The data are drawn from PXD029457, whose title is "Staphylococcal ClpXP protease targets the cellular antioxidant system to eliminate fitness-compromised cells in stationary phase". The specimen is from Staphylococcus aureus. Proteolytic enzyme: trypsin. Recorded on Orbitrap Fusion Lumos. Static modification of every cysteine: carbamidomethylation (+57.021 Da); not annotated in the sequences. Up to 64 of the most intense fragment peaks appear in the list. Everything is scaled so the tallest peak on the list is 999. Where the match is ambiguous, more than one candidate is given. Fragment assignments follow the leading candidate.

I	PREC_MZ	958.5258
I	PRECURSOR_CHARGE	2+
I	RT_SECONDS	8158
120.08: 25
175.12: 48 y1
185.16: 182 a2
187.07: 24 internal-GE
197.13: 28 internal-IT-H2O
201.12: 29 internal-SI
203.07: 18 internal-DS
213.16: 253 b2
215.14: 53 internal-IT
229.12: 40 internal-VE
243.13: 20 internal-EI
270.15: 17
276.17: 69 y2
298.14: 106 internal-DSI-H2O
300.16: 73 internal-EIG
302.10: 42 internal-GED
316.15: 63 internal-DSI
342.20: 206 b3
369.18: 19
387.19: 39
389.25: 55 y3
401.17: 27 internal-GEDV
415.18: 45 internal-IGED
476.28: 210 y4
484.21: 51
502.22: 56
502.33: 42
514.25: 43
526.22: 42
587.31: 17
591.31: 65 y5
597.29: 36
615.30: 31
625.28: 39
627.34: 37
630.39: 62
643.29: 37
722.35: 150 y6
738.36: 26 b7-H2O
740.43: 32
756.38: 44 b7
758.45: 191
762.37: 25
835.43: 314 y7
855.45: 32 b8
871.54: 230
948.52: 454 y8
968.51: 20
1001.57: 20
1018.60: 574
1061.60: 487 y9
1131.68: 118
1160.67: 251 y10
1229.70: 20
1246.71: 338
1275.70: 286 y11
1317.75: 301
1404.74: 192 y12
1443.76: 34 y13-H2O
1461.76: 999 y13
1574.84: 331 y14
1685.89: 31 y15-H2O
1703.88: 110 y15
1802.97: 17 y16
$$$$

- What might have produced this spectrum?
  LVEIGEDVIILMDSITR
P(correct): 99%

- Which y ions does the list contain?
  y1, y2, y3, y4, y5, y6, y7, y8, y9, y10, y11, y12, y13, y14, y15 and y16.

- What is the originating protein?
  Transcription termination factor Rho (rho, Q9AGF7), residues 267 to 283; the same sequence is also encoded elsewhere (other genes: 2).

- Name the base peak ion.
  Peak at m/z 1461.76, assigned y13: the last 13 residues (GEDVIILMDSITR), charge 1+.